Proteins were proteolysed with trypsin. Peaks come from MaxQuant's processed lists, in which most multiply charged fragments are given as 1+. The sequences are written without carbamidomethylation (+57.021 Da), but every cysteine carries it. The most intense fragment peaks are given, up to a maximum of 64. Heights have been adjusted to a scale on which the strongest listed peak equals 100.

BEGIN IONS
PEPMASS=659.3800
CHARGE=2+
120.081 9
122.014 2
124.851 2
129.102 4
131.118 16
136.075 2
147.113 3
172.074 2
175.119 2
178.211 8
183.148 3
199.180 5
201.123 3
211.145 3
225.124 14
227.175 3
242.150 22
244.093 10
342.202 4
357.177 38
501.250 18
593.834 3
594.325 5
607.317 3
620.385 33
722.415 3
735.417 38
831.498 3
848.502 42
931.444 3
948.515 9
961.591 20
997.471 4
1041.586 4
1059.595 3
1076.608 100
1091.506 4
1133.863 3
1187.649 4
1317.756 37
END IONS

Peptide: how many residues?
11 residues in total.

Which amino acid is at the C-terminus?
Lysine, symbol K.

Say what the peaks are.
imm. F 120.081, y(1)-H2O 129.102, y(1) 147.113, int LL-CO 199.180, b(2)-NH3 225.124, int LL 227.175, b(2) 242.150, int QD 244.093, int DLL 342.202, b(3) 357.177, y(10)-H2O++ 593.834, y(10)-NH3++ 594.325, y(5) 620.385, y(6) 735.417, y(7) 848.502, y(8) 961.591, y(9)-NH3 1059.595, y(9) 1076.608, y(10)-NH3 1187.649, p 1317.756

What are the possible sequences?
#1 LQDLLDGFIRK: secure, 99%